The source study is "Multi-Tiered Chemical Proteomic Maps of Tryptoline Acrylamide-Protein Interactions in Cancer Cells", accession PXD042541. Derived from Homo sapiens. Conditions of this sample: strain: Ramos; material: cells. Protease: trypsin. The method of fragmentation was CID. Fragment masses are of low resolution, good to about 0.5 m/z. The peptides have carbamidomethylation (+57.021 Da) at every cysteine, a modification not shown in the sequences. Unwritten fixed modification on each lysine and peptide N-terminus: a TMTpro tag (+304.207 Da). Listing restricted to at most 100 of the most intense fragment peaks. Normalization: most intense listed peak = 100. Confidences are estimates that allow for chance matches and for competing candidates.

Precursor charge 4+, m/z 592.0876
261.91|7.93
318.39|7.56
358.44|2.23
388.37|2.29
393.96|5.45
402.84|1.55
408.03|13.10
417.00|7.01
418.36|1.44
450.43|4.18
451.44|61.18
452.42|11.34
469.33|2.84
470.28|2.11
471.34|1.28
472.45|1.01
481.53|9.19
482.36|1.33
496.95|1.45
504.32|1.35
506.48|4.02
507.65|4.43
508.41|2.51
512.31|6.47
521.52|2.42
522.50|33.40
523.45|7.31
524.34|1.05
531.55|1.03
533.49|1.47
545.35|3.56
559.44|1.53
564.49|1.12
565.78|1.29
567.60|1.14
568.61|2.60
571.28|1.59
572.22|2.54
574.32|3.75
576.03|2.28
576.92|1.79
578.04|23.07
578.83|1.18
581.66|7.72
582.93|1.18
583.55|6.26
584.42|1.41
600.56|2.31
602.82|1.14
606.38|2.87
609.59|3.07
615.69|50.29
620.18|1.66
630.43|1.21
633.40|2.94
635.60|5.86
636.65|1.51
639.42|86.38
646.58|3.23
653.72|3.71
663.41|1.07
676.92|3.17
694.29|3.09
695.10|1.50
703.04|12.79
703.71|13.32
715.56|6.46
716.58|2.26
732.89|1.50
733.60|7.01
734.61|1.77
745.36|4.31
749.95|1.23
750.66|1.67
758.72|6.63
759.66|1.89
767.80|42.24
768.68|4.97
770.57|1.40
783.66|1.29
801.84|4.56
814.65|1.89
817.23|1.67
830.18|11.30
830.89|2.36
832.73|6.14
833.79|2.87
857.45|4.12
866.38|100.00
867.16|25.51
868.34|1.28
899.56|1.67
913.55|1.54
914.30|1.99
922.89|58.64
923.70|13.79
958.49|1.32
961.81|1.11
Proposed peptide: LLDSVEQDFHLEIAK [very strong, 99%]
PTMs: only the fixed ones; Calculated mass: 2364.3186 Da; Precursor mass error: +1.1 ppm; Intensity explained: 48%; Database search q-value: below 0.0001; Order not fixed by the main ion series: L1-D3, Q7-D8, F9-E12
Fragment matches: 451.44 [y1], 522.50 [y2], 635.60 [y3], 581.66 [y7++], 703.04 [y9++], 767.80 [y10++], 646.58 [b3], 733.60 [b4], 832.73 [b5], 481.53 [b6++], 866.38 [b12++], 922.89 [b13++], 715.56 [b4-H2O], 452.42 [y1 isotope], 523.45 [y2 isotope], 636.65 [y3 isotope], 716.58 [b4-H2O isotope], 734.61 [b4 isotope], 833.79 [b5 isotope]